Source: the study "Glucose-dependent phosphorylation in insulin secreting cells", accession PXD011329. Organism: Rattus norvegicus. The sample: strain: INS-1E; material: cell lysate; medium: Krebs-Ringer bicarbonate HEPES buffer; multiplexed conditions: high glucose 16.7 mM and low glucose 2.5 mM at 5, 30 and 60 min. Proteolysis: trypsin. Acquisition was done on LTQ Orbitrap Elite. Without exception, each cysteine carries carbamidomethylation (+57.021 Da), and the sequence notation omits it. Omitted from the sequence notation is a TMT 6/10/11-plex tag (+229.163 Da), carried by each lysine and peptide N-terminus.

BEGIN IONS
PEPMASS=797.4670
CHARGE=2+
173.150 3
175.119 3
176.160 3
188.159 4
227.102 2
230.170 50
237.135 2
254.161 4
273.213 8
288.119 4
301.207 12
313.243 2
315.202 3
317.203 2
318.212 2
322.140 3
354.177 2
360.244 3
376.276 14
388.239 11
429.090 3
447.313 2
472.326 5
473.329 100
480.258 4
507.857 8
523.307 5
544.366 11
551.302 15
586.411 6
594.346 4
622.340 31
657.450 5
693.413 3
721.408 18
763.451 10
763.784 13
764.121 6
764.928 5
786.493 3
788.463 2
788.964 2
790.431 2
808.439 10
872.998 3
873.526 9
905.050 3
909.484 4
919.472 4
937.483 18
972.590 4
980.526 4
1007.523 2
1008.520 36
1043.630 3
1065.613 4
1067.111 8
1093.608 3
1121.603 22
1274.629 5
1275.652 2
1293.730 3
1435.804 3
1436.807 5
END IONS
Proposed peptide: ASYAVSEAIPK
Probability correct: 99%
Other contenders: none
Chemical formula: C67[13C]8H122N14[15N]2O21; Monoisotopic mass: 1592.9180 Da; Matched intensity: 76%; Bonds covered: 10 of 10; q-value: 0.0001; Organism: Rattus norvegicus; Measured neutral mass: 1592.919 Da; Residues the ladder does not order: none
Ions assigned: 376.28 is y1; 473.33 is y2; 586.41 is y3; 657.45 is y4; 786.49 is y5; 873.53 is y6; 972.59 is y7; 1043.63 is y8; 1293.73 is y10; 301.21 is b1; 388.24 is b2; 551.30 is b3; 622.34 is b4; 721.41 is b5; 808.44 is b6; 937.48 is b7; 1008.52 is b8; 1121.60 is b9; 790.43 is b6-H2O; 919.47 is b7-H2O; 273.21 is a1; 360.24 is a2; 523.31 is a3; 594.35 is a4; 693.41 is a5; 909.48 is a7; 980.53 is a8; 1093.61 is a9; 788.46 is precursor-H2O++; 288.12 is int. SEA; 322.14 is int. SYA; 230.17 is whole tag; 788.96 is precursor-H2O++ iso1